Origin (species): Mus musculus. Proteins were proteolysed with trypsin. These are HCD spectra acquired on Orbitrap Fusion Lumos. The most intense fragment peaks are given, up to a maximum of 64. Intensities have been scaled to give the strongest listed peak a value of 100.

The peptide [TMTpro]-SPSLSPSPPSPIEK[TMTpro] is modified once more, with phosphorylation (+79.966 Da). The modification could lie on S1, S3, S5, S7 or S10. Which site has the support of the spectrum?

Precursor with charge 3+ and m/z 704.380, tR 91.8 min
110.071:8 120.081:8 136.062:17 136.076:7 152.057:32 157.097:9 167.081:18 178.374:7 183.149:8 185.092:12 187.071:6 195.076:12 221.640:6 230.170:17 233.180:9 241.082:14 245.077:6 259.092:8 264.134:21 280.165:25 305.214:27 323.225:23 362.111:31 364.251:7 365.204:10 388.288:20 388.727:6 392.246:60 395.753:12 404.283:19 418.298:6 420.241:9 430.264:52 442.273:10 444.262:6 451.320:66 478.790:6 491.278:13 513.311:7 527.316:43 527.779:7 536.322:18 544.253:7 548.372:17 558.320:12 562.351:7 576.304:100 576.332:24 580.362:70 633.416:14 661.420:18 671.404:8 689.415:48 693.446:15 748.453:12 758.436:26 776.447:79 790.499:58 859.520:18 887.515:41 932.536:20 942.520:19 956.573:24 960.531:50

Fits S10, not S7: y6++ at 527.779, y7++ at 576.304 and b7 at 960.531. Agreement with y7++ at 576.304, b5 at 776.447 and b7 at 960.531 is found for S10 but not for S5. Ion evidence (y7++ at 576.304, b5 at 776.447 and b7 at 960.531) fits S10, not S3. site: S10 | peptide: [TMTpro]-SPSLSPSPPS[Phospho]PIEK[TMTpro].

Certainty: 99%
Matched peaks: y1 at 451.32 | y2 at 580.36 | y3 at 693.45 | y4 at 790.50 | y4++ at 395.75 | y6++ at 527.78 | y7++ at 576.30 | b1 at 392.25 | b3 at 576.33 | b4 at 689.42 | b5 at 776.45 | b7 at 960.53 | y2-H2O at 562.35 | y5-H3PO4 at 859.52 | y5-H3PO4++ at 430.26 | y6-H3PO4 at 956.57 | y6-H3PO4++ at 478.79 | y7-H3PO4++ at 527.32 | b3-H2O at 558.32 | b4-H2O at 671.40 | b5-H2O at 758.44 | b7-H2O at 942.52 | a1 at 364.25 | a4 at 661.42 | a5 at 748.45 | a7 at 932.54 | internal PS-CO at 157.10 | internal PS-H2O at 167.08 | internal PS at 185.09 | internal PPS[Phospho] at 362.11 | cleaved tag at 305.21